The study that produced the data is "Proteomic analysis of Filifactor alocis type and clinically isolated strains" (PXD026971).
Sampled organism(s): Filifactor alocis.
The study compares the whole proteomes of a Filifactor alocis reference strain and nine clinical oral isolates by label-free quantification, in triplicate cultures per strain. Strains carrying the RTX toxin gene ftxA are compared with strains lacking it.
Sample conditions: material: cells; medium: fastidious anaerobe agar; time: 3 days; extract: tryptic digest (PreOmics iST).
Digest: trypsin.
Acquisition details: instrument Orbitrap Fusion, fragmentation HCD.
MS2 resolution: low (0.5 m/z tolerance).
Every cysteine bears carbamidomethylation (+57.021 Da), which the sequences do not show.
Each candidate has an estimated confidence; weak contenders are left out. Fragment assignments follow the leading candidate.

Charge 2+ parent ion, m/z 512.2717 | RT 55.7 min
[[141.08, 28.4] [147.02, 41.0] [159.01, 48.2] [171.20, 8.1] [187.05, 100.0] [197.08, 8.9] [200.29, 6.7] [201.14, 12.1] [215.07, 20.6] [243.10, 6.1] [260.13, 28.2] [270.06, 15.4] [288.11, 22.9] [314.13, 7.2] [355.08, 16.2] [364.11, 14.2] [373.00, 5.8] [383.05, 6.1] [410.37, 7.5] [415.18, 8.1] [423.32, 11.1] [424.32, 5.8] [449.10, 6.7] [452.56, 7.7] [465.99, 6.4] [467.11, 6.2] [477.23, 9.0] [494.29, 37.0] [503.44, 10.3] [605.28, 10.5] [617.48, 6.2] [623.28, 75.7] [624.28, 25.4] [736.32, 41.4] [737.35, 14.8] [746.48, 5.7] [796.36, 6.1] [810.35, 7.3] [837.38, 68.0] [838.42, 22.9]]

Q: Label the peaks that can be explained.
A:
ion	m/z
y1 +K	147.02
y2 +I	260.13
y3 +Y	423.32
y4 +A	494.29
y5 +E	623.28
y6 +L	736.32
y7 +T	837.38
b2 +GE	187.05
b3 +T	288.11
y2-NH3	243.10
y4-NH3	477.23
y5-H2O	605.28
y7-H2O^2	410.37
b3-H2O	270.06
b4-H2O	383.05
a2	159.01
prec-H2O^2	503.44
y5+i	624.28
y6+i	737.35
y7+i	838.42

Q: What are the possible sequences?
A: GETLEAYIK - 99%

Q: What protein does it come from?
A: Ribonuclease Y (rny, D6GSE5), residues 444 to 452.

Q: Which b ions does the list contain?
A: b2 and b3.

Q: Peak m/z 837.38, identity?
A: At m/z 837.38: y7, corresponding to the last 7 residues (TLEAYIK), charge 1+.

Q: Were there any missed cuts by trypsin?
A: Missed sites: 0.